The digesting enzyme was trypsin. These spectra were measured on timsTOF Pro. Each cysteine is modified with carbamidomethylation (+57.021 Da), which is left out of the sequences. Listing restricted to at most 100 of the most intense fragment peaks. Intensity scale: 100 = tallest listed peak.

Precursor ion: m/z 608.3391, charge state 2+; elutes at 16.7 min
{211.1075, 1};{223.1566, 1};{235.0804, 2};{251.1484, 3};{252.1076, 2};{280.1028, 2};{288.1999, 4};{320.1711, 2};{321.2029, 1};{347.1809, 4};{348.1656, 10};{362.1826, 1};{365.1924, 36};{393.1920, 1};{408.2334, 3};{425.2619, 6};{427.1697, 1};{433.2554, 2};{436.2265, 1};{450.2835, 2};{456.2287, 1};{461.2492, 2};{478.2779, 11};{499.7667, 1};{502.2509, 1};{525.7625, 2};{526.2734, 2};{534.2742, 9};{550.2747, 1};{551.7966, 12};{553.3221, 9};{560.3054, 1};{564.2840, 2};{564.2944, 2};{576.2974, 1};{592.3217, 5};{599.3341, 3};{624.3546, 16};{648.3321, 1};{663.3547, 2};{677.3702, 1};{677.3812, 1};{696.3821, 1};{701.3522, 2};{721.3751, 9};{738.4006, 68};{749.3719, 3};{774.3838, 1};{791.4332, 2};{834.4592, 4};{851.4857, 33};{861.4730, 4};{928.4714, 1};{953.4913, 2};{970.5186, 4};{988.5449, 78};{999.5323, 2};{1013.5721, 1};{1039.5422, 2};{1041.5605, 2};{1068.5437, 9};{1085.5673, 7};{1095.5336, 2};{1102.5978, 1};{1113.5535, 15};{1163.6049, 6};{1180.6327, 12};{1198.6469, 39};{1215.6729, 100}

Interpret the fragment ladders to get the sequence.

Neutral precursor mass: 1214.664 Da, from m/z 608.3391 at charge 2+.

y series, read from the C-terminus, beginning at water plus a proton (19.018):
y2 288.1999: +269.1821 = a mass that would fit L/I + R
y3 425.2619: +137.0620 = H
y4 553.3221: +128.0602 = Q
y5 624.3546: +71.0325 = A
y6 738.4006: +114.0460 = N
y7 851.4857: +113.0851 = L/I
y8 988.5449: +137.0592 = H
y9 1102.5978: +114.0529 = N
Beyond the last y ion, up to the whole peptide (MH+): 113.07 = L/I

b series from the N-terminal end, starting value H+ (1.007):
b 365.1924: +364.1851 = an unread stretch
b 478.2779: +113.0855 = L/I
b 592.3217: +114.0438 = N
b 663.3547: +71.0330 = A
b 928.4714: +265.1167 = a mass that would fit H + Q
b 1041.5605: +113.0891 = L/I
(MH+ - H2O) less the final b ion: 156.10 = R

The matching peptide is LNHINAQHLR; 1214.663 Da is its calculated mass. These steps cannot tell L from I.

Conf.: confident
Fragment assignments:
288.1999,y2
425.2619,y3
553.3221,y4
624.3546,y5
738.4006,y6
851.4857,y7
988.5449,y8
1102.5978,y9
551.7966,y9^2
365.1924,b3
478.2779,b4
592.3217,b5
663.3547,b6
928.4714,b8
1041.5605,b9
408.2334,y3-NH3
721.3751,y6-NH3
834.4592,y7-NH3
1085.5673,y9-NH3
211.1075,b2-NH3
347.1809,b3-H2O
348.1656,b3-NH3
461.2492,b4-NH3
774.3838,b7-NH3
456.2287,b8-NH3^2
450.2835,a4
599.3341,precursor-H2O^2
1215.6729,precursor
223.1566,int(HI-CO)
251.1484,int(HI)
252.1076,int(NH)